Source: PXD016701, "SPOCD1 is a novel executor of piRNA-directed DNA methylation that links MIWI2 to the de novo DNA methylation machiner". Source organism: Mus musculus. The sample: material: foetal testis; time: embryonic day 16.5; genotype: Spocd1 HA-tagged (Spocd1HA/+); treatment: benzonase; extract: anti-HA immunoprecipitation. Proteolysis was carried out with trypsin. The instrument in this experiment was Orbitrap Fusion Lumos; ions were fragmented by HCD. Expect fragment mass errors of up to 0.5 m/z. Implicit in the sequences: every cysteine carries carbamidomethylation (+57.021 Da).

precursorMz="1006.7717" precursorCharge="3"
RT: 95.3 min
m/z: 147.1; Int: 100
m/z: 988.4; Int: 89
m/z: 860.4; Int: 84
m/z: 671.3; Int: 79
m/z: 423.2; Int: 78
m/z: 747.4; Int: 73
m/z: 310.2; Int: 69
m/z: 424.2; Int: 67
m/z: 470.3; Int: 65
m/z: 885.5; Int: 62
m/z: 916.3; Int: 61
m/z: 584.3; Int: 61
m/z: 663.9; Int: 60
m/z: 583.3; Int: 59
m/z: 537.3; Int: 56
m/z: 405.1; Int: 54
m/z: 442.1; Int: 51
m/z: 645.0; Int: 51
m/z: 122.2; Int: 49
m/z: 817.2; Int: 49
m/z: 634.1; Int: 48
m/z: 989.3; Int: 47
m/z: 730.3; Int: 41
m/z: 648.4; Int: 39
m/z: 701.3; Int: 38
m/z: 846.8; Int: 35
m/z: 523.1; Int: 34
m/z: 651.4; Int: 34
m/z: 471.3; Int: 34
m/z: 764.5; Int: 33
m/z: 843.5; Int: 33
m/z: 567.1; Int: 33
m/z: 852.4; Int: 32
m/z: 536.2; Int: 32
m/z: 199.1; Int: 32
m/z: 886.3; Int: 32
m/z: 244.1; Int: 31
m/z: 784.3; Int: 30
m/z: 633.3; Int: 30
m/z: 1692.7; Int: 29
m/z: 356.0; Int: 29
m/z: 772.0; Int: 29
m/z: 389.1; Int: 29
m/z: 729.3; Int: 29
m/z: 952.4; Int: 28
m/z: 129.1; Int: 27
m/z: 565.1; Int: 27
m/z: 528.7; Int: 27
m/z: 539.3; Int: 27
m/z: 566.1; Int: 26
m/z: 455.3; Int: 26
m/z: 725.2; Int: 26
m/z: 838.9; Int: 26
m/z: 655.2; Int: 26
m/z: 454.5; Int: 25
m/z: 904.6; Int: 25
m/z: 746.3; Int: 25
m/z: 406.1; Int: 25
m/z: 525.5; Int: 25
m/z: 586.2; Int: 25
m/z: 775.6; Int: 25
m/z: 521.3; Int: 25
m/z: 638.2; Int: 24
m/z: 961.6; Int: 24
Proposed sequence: LGHM[Oxidation]ACMVENECEDPSQETITFLYK - 85% / LGHMACM[Oxidation]VENECEDPSQETITFLYK - 15%
Positional isomers that this scan does not fully resolve.
PTMs: oxidation on M4
Molecular formula: C127H196N32O45S4
Calculated monoisotopic mass: 3017.2915 Da
Error: +0.6 ppm
Share of listed intensity explained: 31%
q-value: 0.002
Observed mass: 3017.293 Da
Stretches of unproven order: L1-M4, A5-M7, E9-E11, E13-D14, P15-E18, T21-F22
Explained peaks, taking the likeliest candidate: 147.1: y1, 310.2: y2, 423.2: y3, 671.3: y5, 784.3: y6, 885.5: y7, 663.9: y11^2, 455.3: b4, 817.2: b7, 916.3: b8, 645.0: b11^2, 725.2: b12^2, 1692.7: b14, 846.8: b14^2, 129.1: y1-H2O, 886.3: y7 13C